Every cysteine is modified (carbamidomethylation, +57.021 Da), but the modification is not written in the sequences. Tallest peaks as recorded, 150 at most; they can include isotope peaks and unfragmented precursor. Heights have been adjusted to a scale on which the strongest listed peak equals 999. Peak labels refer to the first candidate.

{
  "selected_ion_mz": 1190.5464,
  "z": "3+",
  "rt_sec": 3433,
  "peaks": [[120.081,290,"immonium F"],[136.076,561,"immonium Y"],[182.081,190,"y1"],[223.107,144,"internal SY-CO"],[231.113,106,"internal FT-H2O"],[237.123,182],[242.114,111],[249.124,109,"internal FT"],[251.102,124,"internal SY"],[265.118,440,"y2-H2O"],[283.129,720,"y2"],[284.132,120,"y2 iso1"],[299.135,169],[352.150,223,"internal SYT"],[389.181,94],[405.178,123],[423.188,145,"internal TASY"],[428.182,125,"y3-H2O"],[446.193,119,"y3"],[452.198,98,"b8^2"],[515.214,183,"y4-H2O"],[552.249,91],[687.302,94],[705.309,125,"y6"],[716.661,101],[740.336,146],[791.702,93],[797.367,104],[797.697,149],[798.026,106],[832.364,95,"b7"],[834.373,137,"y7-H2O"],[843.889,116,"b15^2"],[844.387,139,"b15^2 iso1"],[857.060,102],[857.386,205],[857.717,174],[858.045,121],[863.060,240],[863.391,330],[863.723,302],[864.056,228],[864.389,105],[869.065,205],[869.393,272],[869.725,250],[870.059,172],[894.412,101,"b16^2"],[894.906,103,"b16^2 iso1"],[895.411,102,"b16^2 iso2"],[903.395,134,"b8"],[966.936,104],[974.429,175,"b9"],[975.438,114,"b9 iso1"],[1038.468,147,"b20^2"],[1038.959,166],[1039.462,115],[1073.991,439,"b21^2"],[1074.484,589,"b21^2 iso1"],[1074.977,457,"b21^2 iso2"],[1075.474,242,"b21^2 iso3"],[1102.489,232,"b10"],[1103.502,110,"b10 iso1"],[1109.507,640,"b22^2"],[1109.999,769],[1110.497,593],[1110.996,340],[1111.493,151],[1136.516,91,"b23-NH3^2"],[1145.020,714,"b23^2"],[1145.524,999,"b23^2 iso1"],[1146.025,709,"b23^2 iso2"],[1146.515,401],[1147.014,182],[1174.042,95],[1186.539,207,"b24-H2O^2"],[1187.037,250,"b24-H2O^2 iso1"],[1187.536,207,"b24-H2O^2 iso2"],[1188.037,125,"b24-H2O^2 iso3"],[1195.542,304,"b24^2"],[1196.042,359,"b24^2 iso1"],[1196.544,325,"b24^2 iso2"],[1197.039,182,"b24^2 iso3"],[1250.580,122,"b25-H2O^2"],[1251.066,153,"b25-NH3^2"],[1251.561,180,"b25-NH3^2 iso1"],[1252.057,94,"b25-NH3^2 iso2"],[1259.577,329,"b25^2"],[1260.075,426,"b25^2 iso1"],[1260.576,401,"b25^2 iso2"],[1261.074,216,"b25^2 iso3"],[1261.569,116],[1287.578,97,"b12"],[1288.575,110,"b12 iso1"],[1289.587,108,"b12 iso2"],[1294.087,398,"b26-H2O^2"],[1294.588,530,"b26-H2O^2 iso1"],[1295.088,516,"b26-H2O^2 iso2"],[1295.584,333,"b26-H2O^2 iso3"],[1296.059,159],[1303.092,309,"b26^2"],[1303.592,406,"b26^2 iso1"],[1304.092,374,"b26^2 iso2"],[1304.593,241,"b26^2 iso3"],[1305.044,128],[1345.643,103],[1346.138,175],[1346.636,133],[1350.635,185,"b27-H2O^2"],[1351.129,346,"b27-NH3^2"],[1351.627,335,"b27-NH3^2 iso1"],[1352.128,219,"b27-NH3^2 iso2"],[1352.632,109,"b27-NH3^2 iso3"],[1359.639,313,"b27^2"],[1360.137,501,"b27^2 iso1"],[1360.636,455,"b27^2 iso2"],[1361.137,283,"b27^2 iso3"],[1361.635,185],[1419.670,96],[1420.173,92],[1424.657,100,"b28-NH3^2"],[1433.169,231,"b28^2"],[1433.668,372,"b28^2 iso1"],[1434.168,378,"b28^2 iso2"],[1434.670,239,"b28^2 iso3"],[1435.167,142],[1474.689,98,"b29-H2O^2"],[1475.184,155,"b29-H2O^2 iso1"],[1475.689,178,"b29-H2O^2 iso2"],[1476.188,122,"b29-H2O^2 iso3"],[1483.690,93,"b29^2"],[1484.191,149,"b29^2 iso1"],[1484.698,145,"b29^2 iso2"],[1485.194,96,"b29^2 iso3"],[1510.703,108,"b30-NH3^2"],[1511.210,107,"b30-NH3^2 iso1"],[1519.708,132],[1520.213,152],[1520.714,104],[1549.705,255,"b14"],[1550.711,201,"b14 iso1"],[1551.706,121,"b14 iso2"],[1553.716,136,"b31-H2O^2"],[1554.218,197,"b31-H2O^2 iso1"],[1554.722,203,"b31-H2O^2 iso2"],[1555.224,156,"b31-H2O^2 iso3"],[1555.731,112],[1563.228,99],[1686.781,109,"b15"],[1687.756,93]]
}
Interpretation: RAMANCQAAQGQYVHTGSSGAAATQSLFTASYTY
Confidence: near certain, 99%
Other possibilities: n/a
PTMs: only the fixed ones; Calculated monoisotopic mass: 3568.6100 Da; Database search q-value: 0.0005; Protein: Fructose-bisphosphate aldolase B (Aldob, Q91Y97); Location: 331-364; Taxon: Mus musculus; Neutral mass: 3568.617 Da

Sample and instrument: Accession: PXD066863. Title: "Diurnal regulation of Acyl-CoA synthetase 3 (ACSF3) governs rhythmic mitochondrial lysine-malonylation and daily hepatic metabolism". Source species: Mus musculus. Experimental condition: material: liver; genotype: Acsf3 knockdown (sh-Acsf3); time: 21 hour; extract: anti-malonyl-lysine antibody enrichment; spike-in: heavy SILAC liver reference mix. Enzymatic digestion was performed using trypsin. Mass spectrometer Orbitrap Exploris 480, fragmentation HCD.